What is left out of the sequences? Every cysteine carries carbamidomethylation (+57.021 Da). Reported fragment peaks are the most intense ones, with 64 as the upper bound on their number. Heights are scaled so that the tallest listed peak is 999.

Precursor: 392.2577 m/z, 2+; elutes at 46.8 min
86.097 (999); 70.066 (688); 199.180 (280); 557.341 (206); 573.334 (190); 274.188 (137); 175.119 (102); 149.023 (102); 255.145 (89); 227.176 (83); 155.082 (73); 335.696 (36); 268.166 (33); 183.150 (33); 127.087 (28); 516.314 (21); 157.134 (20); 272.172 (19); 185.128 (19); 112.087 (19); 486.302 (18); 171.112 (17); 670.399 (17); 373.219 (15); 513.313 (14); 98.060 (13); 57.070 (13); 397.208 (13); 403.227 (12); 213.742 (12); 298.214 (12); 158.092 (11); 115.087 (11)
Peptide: LLALTPR (confident, 99%)
PTMs: none | Precursor error: -0.7 ppm | Share of listed intensity explained: 77% | Backbone bonds with an ion: 5 of 6 | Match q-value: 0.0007 | Precursor neutral mass: 782.501 Da
Annotated peaks:
70.066  imm. P
86.097  imm. L/I
112.087  imm. R-NH3
157.134  internal LA-CO
158.092  y1-NH3
175.119  y1
185.128  internal LA
199.180  a2
227.176  b2
255.145  y2-NH3
272.172  y2
298.214  b3
373.219  y3
486.302  y4
557.341  y5
Probable co-eluting peptide: LPGLEVR, 2+, precursor 392.24. Ions: b3 268.166, y2 274.188, y3 403.227, y4 516.314, y5 573.334

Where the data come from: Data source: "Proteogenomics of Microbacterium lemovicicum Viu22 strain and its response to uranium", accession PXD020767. Sample source (organism): Microbacterium sp. LEw-1055. The sample: strain: Viu22. Protein cleavage by trypsin. Instrument of acquisition: Q Exactive HF.